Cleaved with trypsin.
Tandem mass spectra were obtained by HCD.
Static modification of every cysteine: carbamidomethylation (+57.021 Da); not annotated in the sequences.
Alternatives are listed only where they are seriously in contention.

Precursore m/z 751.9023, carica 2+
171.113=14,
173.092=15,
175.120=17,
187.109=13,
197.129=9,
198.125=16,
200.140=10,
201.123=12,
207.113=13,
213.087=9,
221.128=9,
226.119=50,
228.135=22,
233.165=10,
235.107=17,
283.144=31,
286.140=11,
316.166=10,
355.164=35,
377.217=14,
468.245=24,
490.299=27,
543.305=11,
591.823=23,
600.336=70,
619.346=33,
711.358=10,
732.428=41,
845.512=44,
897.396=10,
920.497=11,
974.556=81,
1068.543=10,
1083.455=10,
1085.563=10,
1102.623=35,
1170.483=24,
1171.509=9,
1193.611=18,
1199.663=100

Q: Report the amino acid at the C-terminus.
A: R = arginine.

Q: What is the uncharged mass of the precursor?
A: The expression (m/z − 1.00728) × 2 evaluates to 1501.790 Da.

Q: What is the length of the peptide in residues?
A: Residues: 13.

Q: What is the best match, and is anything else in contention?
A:
1. ATMPQEILELTTR [confident, 99%]

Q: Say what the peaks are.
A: 173.09: b2, 175.12: y1, 198.13: int(PQ-CO), 226.12: int(PQ), 355.16: int(PQE), 377.22: y3, 468.25: int(PQEI), 490.30: y4, 543.31: y9-NH3^2, 591.82: y10-NH3^2, 600.34: y10^2, 619.35: y5, 732.43: y6, 845.51: y7, 974.56: y8, 1102.62: y9, 1199.66: y10

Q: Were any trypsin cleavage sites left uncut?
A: No missed sites.

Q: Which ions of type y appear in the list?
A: y1, y3, y4, y5, y6, y7, y8, y9 and y10.

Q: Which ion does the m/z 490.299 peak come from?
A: The ion observed at m/z 490.299 is y4. It represents the last 4 residues (LTTR), charge 1+.